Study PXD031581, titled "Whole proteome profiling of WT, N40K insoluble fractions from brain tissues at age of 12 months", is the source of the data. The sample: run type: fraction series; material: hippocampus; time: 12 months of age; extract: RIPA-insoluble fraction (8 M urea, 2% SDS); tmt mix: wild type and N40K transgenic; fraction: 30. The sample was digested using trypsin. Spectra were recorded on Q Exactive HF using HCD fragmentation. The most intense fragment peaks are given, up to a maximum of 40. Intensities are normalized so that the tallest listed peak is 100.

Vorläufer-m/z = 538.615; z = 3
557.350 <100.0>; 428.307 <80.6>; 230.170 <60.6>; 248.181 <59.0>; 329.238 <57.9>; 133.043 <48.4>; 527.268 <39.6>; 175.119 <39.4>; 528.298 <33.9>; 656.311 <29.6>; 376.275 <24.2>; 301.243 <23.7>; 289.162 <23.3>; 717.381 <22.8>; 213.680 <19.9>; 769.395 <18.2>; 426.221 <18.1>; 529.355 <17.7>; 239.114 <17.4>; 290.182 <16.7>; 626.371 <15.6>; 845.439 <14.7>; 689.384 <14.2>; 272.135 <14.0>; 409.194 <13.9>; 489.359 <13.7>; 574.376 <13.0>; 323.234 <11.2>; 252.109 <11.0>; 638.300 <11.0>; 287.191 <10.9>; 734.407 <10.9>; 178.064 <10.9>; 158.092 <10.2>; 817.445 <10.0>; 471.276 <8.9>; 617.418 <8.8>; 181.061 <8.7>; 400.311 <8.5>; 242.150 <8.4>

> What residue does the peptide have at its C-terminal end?
R, arginine.

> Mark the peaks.
557.350 is b_3 | 428.307 is b_2 | 230.170 is whole tag | 329.238 is b_1 | 133.043 is C(cam) immonium | 527.268 is y_4 | 175.119 is y_1 | 656.311 is y_5 | 301.243 is a_1 | 289.162 is y_2 | 717.381 is b_4 | 769.395 is y_6 | 426.221 is y_3 | 529.355 is a_3 | 239.114 is TH internal | 845.439 is b_5 | 689.384 is a_4 | 272.135 is y_2-NH3 | 409.194 is y_3-NH3 | 252.109 is HN internal | 638.300 is y_5-H2O | 158.092 is y_1-NH3 | 817.445 is a_5 | 400.311 is a_2 | 242.150 is QL internal

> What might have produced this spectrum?
1. (tmt)-VVEC(cam)QLETHNR: 99%

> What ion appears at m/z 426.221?
The ion y_3 accounts for m/z 426.221: the last 3 residues (HNR), charge 1+.